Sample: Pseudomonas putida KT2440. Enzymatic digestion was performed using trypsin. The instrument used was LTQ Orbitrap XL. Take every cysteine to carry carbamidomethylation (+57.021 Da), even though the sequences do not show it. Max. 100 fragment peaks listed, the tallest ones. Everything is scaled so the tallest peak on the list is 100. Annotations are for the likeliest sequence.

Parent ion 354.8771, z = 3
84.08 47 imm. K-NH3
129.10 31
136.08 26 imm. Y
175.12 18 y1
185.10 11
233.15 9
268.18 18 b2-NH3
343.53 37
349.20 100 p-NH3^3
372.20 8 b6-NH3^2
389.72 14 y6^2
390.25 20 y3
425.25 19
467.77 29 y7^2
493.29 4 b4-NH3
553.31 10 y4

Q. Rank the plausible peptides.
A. KRPQYSKR
Probability: 0.99